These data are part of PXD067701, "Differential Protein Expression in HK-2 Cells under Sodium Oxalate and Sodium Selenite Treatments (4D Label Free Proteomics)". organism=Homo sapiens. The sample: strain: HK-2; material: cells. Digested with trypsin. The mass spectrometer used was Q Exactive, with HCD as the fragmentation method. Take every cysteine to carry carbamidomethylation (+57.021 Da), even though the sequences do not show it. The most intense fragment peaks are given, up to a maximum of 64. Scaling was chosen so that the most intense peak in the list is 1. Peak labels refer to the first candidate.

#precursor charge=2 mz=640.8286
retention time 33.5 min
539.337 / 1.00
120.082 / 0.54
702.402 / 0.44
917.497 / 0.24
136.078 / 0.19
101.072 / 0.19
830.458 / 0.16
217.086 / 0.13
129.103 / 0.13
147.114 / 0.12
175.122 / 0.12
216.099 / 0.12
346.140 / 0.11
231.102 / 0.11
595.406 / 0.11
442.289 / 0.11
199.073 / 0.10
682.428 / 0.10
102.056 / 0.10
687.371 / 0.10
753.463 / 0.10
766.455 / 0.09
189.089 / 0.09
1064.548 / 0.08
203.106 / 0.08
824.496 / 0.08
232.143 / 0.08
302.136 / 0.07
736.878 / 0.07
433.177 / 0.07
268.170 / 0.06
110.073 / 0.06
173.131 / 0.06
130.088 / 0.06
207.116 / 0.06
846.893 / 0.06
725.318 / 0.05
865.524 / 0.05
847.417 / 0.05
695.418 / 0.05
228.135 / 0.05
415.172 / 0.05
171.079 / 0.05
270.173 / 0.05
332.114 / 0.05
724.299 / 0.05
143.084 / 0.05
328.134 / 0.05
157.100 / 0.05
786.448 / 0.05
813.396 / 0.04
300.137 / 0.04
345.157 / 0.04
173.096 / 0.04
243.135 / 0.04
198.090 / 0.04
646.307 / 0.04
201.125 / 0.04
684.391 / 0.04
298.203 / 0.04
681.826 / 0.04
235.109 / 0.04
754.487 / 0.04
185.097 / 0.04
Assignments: 101.072 immonium Q, 102.056 a1, 120.082 immonium F, 136.078 immonium Y, 175.122 y1, 189.089 a2, 198.090 internal-SQ-H2O, 199.073 b2-H2O, 207.116 internal-SF-CO, 216.099 internal-SQ, 217.086 b2, 232.143 y2, 235.109 internal-SF, 268.170 internal-PLG, 270.173 y5²⁺, 346.140 b3-H2O, 433.177 b4-H2O, 442.289 y4, 539.337 y5, 702.402 y6, 724.299 b6-H2O, 830.458 y7, 917.497 y8, 1064.548 y9
What it could be:
1. ESFSQYPPLGR (very strong)
Theoretical neutral mass: 1279.6197 Da; Mass error: +17.9 ppm; Matched intensity: 63%; Bond coverage: 8 of 10; Source protein: Elongation factor 1-alpha 2 (EEF1A2, Q05639); Taxon: Homo sapiens; Measured neutral mass: 1279.643 Da; Specificity: one end was not made by the enzyme; Order not shown by the fragments: E1-S2, P8-L9